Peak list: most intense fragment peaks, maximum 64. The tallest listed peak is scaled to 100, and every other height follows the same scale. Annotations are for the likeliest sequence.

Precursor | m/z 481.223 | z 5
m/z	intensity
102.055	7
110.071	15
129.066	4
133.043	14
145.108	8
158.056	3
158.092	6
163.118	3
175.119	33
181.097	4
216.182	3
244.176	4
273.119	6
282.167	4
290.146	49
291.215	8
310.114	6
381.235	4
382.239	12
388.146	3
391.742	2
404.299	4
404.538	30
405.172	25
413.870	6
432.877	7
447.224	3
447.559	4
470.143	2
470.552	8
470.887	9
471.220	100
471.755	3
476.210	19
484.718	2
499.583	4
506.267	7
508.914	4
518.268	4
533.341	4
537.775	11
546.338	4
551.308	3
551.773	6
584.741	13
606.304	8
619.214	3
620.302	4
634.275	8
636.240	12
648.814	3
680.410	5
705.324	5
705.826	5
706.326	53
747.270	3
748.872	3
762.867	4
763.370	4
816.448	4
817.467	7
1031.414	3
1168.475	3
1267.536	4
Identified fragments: 175.12 y1 +R; 290.15 y2 +D; 405.17 y3 +D; 476.21 y4 +A; 636.24 y5 +C[Carbamidomethyl]; 244.18 b1 +[iTRAQ4plex]-V; 381.24 b2 +H; 391.74 b4^2 +K[iTRAQ4plex]E; 471.76 b5^2 +C[Carbamidomethyl]; 551.77 b6^2 +C[Carbamidomethyl]; 620.30 b7^2 +H; 413.87 b7^3; 648.81 b8^2 +G; 432.88 b8^3; 706.33 b9^2 +D; 471.22 b9^3; 762.87 b10^2 +L; 508.91 b10^3; 158.09 y1-NH3; 273.12 y2-NH3; 388.15 y3-NH3; 619.21 y5-NH3; 310.11 y5-NH3^2; 747.27 y6-H2O; 216.18 a1; 470.14 int C[Carbamidomethyl]HGD; 102.06 E immonium; 110.07 H immonium; 133.04 C(cam) immonium; 145.11 intact tag; 763.37 b10^2+i
Ranked matches:
1. [iTRAQ4plex]-VHK[iTRAQ4plex]EC[Carbamidomethyl]C[Carbamidomethyl]HGDLLEC[Carbamidomethyl]ADDR (confidence 99%)
Theoretical neutral mass: 2401.0817 Da; Share of listed intensity explained: 67%; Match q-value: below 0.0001; From protein: Albumin (ALB, P02769); Residues: 264-280; Precursor neutral mass: 2401.079 Da; Order not shown by the fragments: K3-E4, L11-E12

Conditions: Sample species: Mus musculus. Experimental condition: material: sperm; itraq mix: Cmtm4 knockout and wild type. The proteins had been digested by trypsin. Run on Q Exactive.